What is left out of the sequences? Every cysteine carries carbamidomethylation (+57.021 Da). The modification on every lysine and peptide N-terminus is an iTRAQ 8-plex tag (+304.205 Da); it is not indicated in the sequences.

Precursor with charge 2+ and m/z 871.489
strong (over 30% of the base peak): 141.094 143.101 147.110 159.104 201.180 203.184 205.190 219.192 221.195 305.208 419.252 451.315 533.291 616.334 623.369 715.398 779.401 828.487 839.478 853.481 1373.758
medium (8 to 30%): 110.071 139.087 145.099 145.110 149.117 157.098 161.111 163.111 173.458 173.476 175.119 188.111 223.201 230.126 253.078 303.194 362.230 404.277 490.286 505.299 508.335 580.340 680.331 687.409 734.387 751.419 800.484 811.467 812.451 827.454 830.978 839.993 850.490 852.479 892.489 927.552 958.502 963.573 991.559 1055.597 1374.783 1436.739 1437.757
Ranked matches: {"NNM[+15.9949]VIVQGDK": 0.99}
Calculated mass: 1740.9654 Da
Intensity explained: 31%
Cleavages seen: 8 of 9
Measured neutral mass: 1740.963 Da
Fragment ions: 419.25: b1+, 451.32: y1+, 505.30: a2+, 533.29: b2+, 616.33: b3-CH4SO+, 623.37: y3+, 680.33: b3+, 715.40: b4-CH4SO+, 734.39: y4-NH3+, 751.42: y4+, 779.40: b4+, 828.49: b5-CH4SO+, 850.49: y5+, 892.49: b5+, 927.55: b6-CH4SO+, 963.57: y6+, 991.56: b6+

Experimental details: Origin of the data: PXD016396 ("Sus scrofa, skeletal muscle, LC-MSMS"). The sample analysed here came from Sus scrofa domesticus. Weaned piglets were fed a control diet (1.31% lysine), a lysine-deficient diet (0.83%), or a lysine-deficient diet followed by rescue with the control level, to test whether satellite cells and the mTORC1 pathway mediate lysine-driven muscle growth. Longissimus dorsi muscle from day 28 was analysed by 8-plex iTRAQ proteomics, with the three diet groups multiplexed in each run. Muscle lysed in SDS/urea buffer with PMSF, reduced with TCEP, alkylated with iodoacetamide, trypsin digested, iTRAQ 8-plex labelled, pooled and fractionated; nano-LC-MS/MS on an Orbitrap instrument. The digesting enzyme was trypsin. The measurements used Orbitrap Fusion as the mass spectrometer and HCD for fragmentation.